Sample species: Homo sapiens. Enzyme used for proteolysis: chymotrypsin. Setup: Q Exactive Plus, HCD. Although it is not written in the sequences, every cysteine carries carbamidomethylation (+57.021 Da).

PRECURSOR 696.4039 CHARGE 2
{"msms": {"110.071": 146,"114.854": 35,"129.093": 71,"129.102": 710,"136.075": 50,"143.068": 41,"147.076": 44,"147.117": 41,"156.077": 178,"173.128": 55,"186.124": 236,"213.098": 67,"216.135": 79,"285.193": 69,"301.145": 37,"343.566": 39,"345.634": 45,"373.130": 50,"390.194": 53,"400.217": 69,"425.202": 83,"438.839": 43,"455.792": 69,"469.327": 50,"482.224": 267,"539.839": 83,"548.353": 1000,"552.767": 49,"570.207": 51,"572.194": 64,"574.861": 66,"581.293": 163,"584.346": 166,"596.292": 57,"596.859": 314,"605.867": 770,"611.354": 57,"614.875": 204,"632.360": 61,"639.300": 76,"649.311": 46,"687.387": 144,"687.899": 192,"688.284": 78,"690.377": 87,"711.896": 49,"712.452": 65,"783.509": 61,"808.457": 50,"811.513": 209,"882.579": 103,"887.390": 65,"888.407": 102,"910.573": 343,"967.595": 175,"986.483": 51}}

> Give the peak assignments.
y3 +KDY 425.202, y4 +G 482.224, y5 +V 581.293, y7 +KV 808.457, y11²⁺ 632.360, b4 469.327, b5 +D 584.346, b6 +K 712.452, b7 +V 811.513, b8 +V 910.573, b8²⁺ 455.792, b9 +G 967.595, b10²⁺ +K 548.353, b11²⁺ +D 605.867, b10-NH3²⁺ 539.839, b11-H2O²⁺ 596.859, parent-H2O²⁺ 687.387, parent-NH3²⁺ 687.899, int. GK 186.124, int. VGK 285.193, int. VGKD 400.217, imm Y 136.075

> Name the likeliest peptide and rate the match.
KIARDKVVGKDY
Match probability: 0.99
Next best: n/a

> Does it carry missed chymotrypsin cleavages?
It has none.